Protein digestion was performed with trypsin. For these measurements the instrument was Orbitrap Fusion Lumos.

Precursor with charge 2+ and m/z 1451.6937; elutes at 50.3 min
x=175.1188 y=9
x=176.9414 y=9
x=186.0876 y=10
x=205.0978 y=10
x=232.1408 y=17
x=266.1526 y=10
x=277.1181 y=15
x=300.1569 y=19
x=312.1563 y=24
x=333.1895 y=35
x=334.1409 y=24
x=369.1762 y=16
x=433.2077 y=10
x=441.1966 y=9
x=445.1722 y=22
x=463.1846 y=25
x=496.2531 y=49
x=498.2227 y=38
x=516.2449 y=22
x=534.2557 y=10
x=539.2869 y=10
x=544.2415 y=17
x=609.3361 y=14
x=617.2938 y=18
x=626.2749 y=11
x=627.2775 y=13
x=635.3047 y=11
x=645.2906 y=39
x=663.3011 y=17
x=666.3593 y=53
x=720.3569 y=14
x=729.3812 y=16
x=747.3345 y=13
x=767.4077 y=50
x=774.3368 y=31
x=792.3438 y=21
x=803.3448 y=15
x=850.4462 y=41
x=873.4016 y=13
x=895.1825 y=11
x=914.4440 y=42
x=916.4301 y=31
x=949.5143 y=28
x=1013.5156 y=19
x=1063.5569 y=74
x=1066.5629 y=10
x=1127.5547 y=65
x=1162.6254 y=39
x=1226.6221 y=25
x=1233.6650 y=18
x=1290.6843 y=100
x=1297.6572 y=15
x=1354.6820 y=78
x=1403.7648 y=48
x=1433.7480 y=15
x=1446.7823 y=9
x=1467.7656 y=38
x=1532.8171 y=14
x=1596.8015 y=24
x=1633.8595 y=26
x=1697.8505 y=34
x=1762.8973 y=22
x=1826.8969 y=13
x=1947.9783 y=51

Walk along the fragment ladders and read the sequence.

A precursor at m/z 1451.6937 with charge 2+ means a neutral mass of 2901.373 Da.

With water plus a proton (19.018) as the starting point, the y ladder from the C-terminus reads:
y1 175.1188: +156.1010 = R
y2 232.1408: +57.0220 = G
y3 333.1895: +101.0487 = T
y4 496.2531: +163.0636 = Y
y5 609.3361: +113.0830 = L/I
y6 666.3593: +57.0232 = G
y7 767.4077: +101.0484 = T
y8 914.4440: +147.0363 = M(+15.99)
y9 1013.5156: +99.0716 = V
y10 1127.5547: +114.0391 = N
y11 1226.6221: +99.0674 = V
y12 1297.6572: +71.0351 = A
y13 1354.6820: +57.0248 = G
y14 1467.7656: +113.0836 = L/I
y15 1596.8015: +129.0359 = E
y16 1697.8505: +101.0490 = T
y17 1826.8969: +129.0464 = E
Between the last y ion and the whole peptide (MH+): 1075.48 = a gap of unknown composition

b ions, from the N-terminus, starting at a proton (1.007):
b ion 663.3011: +662.2938 = a gap of unknown composition
b ion 792.3438: +129.0427 = E

b 792.3438 plus y 1826.8969 differs from the neutral mass plus two protons by 284.15 = a gap that could be F + H, or Q + R

Putting the steps together: {662.2938}E{284.15}ETELGAVNVM(ox)TGLYTGR. This is not a full sequence. Mass does not tell L from I, so L stands for either.

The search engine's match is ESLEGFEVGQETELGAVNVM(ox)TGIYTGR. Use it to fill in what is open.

662.2938 = ESLEGF (calculated 662.291)
284.15 = VGQ (calculated 284.148)
The peptide's calculated mass is 2901.370 Da.

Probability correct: 99%
Matched peaks:
175.12 y1
186.09 internal GQ
205.10 internal GF
232.14 y2
277.12 internal FE
300.16 internal LEG
312.16 b3-H2O
333.19 y3
334.14 internal EGF
433.21 internal GFEV
441.20 b4-H2O
463.18 internal EGFE
496.25 y4
498.22 b5-H2O
609.34 y5
635.30 a6
645.29 b6-H2O
663.30 b6
666.36 y6
767.41 y7
774.34 b7-H2O
792.34 b7
850.45 y8-CH4SO
873.40 b8-H2O
914.44 y8
949.51 y9-CH4SO
1013.52 y9
1063.56 y10-CH4SO
1127.55 y10
1162.63 y11-CH4SO
1226.62 y11
1233.67 y12-CH4SO
1290.68 y13-CH4SO
1297.66 y12
1354.68 y13
1403.76 y14-CH4SO
1467.77 y14
1532.82 y15-CH4SO
1596.80 y15
1633.86 y16-CH4SO
1697.85 y16
1762.90 y17-CH4SO
1826.90 y17
1947.98 y19-CH4SO